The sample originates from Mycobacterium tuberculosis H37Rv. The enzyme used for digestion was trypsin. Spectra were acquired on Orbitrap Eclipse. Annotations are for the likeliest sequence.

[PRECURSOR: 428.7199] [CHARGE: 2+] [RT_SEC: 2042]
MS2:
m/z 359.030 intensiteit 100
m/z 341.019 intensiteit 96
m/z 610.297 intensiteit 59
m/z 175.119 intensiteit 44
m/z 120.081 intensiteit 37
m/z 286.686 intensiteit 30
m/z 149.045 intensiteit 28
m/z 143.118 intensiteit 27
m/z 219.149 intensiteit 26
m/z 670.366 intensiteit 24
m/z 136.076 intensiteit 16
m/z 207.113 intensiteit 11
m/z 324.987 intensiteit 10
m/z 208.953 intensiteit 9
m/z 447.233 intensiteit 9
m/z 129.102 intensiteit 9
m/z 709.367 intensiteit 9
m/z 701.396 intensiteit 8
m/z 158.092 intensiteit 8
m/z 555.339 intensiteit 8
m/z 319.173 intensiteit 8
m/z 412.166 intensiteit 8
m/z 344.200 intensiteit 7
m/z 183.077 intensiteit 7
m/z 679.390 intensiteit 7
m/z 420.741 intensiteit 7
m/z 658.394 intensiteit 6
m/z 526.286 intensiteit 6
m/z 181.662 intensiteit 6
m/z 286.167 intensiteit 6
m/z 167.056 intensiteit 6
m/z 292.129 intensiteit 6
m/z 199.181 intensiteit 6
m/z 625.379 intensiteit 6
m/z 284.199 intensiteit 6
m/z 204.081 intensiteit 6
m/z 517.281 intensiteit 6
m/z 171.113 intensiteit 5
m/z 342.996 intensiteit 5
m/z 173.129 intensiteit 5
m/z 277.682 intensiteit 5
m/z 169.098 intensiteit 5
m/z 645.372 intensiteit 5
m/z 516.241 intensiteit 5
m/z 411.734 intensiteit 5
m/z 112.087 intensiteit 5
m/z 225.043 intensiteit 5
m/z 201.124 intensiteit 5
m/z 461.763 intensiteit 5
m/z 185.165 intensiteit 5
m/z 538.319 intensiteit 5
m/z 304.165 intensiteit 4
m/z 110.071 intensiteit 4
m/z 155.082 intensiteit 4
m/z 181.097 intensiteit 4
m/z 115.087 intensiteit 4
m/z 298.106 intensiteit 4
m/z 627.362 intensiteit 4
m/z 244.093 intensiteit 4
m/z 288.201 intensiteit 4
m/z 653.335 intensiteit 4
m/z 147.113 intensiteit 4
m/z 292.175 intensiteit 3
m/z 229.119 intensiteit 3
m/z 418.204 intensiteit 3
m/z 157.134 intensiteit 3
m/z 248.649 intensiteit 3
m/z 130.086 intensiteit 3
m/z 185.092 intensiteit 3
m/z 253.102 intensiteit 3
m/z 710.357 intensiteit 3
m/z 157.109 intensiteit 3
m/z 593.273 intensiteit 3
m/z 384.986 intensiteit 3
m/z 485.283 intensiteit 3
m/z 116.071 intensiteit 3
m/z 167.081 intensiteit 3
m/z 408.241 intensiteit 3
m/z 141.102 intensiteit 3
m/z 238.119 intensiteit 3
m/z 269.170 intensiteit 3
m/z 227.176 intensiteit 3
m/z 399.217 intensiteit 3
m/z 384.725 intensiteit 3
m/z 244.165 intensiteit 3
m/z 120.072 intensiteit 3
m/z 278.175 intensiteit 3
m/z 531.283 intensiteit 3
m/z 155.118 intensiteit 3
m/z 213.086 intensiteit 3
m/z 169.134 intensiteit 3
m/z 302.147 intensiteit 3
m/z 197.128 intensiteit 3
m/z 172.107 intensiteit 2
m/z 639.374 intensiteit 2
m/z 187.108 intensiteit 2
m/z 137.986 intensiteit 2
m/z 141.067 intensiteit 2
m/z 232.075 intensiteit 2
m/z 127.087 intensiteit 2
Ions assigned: 610.297: y5, 175.119: y1, 120.081: immonium F, 219.149: a2, 136.076: immonium Y, 447.233: y4, 709.367: y6, 158.092: y1-NH3, 319.173: y3, 112.087: immonium R-NH3, 157.109: y1-H2O, 593.273: y5-NH3, 302.147: y3-NH3
Candidate: FVYQSGR
ID confidence: 98%
Close rivals: -
PTMs: none
Elemental formula: C39H57N11O11
Precursor error: +1.6 ppm
Cleavages seen: 5 of 6
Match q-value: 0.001
Protein: CRISPR system Cms protein Csm2 (csm2, P9WJG1)
Protein positions: 69-75
Species: Mycobacterium tuberculosis
Residues whose order the peaks leave open: S5-G6